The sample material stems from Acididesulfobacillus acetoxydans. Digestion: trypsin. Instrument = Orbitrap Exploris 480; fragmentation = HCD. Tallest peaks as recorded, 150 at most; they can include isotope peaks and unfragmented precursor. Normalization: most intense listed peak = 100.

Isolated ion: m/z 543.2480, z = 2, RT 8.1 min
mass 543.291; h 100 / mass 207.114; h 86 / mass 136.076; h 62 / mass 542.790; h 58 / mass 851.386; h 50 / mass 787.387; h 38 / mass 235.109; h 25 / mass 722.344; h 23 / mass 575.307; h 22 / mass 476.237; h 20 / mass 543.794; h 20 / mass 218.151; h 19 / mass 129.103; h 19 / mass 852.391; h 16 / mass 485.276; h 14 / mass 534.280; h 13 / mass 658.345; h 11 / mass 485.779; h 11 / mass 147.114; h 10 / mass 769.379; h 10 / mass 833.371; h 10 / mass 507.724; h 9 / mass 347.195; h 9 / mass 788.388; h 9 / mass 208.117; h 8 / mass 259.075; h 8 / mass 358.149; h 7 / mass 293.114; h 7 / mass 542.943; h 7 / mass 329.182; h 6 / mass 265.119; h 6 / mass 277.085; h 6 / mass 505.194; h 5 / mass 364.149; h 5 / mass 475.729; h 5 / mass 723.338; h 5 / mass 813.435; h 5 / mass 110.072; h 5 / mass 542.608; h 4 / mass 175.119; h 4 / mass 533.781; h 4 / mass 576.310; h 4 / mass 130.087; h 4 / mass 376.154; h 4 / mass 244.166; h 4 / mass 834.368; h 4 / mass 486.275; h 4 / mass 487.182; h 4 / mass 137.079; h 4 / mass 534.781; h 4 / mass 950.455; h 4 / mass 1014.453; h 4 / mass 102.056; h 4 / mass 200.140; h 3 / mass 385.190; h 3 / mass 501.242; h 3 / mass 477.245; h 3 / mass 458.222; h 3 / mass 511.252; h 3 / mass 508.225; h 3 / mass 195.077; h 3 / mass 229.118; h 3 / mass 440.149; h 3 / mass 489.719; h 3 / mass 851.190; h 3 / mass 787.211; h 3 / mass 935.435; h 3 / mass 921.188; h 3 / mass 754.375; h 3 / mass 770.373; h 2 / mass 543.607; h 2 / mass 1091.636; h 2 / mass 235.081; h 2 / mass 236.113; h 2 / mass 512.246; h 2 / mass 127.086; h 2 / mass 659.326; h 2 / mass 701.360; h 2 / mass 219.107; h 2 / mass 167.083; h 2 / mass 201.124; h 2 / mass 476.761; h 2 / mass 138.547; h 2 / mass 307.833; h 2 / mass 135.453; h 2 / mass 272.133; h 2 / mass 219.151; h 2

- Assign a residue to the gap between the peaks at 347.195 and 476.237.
  Subtraction gives 129.042, which matches the residue mass of glutamate (E) (129.043).

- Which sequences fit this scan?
  AYEM[+15.9949]VEEAK [0.99]

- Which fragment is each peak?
  a2 at 207.114, immonium Y at 136.076, y7 at 851.386, y7-CH4SO at 787.387, b2 at 235.109, y6 at 722.344, y5 at 575.307, y4 at 476.237, y2 at 218.151, y1-H2O at 129.103, y7 isotope at 852.391, y6-CH4SO at 658.345, y1 at 147.114, y7-H2O at 833.371, y8²⁺ at 507.724, y3 at 347.195, y7-CH4SO isotope at 788.388, a2 isotope at 208.117, int EM[+15.9949]-H2O at 259.075, int YE at 293.114, y3-H2O at 329.182, int YE-CO at 265.119, int EM[+15.9949] at 277.085, b3 at 364.149, y8-CH4SO²⁺ at 475.729, y5 isotope at 576.310, y1-NH3 at 130.087, int EM[+15.9949]V at 376.154, y7-H2O isotope at 834.368, immonium Y isotope at 137.079, y8-CH4SO at 950.455, y8 at 1014.453, immonium E at 102.056, y2-H2O at 200.140, y4 isotope at 477.245, p-CH4SO²⁺ at 511.252, y8²⁺ isotope at 508.225, int VE at 229.118, int YEM[+15.9949] at 440.149, b2 isotope at 236.113, y2-NH3 at 201.124

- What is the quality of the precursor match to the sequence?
  The theoretical value, m/z 543.2446, yields a relative error of +6.2 ppm.